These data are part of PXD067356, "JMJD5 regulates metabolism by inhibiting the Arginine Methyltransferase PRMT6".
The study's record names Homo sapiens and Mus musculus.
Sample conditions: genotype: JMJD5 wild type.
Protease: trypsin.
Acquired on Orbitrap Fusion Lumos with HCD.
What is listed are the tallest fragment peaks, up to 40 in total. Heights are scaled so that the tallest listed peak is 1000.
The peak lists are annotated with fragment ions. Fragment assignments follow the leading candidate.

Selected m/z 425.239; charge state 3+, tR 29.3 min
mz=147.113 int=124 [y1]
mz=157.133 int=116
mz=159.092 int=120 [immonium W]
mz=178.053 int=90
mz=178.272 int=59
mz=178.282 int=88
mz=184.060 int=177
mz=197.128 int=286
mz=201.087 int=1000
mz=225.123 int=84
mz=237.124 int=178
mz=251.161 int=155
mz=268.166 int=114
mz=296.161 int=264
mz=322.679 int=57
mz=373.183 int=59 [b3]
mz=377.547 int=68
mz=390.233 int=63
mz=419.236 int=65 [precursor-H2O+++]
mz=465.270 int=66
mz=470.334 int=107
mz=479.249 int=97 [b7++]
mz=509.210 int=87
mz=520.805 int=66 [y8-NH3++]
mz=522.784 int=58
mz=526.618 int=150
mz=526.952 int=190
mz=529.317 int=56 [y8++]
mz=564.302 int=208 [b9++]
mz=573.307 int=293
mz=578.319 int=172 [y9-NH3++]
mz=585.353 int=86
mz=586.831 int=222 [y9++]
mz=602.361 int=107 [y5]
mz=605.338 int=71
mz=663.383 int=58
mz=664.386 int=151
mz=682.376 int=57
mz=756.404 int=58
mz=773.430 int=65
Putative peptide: TDRLWERLGK, 99%
PTMs: none | From protein: ATP-dependent RNA helicase DDX1 (DDX1, Q92499) | Protein positions: 452-461 | Observed mass: 1272.695 Da | Order taken from the database: L4-W5, E6-R7, L8-G9